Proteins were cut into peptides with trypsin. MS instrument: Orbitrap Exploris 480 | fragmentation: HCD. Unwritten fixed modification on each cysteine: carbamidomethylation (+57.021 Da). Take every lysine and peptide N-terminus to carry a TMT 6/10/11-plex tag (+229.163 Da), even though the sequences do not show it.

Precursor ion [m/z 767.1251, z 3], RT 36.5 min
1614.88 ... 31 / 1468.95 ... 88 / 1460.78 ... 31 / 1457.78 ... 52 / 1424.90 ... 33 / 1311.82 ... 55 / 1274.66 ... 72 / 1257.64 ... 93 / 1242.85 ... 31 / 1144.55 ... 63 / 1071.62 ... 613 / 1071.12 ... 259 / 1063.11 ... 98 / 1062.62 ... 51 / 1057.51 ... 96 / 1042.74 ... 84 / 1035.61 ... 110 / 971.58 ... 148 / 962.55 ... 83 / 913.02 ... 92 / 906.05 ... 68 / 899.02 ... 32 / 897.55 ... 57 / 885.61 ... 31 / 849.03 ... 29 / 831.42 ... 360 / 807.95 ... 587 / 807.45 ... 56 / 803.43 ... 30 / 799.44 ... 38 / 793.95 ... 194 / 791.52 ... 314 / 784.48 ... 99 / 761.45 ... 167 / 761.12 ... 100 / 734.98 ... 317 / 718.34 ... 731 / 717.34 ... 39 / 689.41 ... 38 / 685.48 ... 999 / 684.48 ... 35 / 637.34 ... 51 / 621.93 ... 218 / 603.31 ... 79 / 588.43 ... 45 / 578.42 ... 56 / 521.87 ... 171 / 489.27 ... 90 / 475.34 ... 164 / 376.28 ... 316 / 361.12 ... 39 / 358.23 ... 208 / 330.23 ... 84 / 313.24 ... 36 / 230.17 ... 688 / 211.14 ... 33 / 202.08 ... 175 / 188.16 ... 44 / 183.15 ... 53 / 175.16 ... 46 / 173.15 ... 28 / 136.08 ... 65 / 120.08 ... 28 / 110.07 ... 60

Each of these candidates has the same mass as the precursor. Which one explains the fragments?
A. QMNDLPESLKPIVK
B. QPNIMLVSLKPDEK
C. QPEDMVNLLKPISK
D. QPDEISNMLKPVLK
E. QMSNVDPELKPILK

Which one? A, QMNDLPESLKPIVK. Matching b and y ions: 27 for A, 4 for B, 4 for C, 13 for D and 6 for E.

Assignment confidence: 0.99
Assignments: 376.28 = y1, 475.34 = y2, 588.43 = y3, 685.48 = y4, 1042.74 = y5, 521.87 = y5^2, 578.42 = y6^2, 1242.85 = y7, 621.93 = y7^2, 1468.95 = y9, 734.98 = y9^2, 791.52 = y10^2, 849.03 = y11^2, 906.05 = y12^2, 971.58 = y13^2, 358.23 = b1, 489.27 = b2, 603.31 = b3, 718.34 = b4, 831.42 = b5, 1057.51 = b7, 1144.55 = b8, 1257.64 = b9, 1614.88 = b10, 807.95 = b10^2, 913.02 = b12^2, 962.55 = b13^2, 799.44 = b10-NH3^2, 330.23 = a1, 803.43 = a5, 761.12 = precursor-H2O^3, 761.45 = precursor-NH3^3, 183.15 = LP-CO internal, 211.14 = LP internal, 361.12 = MND internal, 784.48 = PESLK internal, 230.17 = whole tag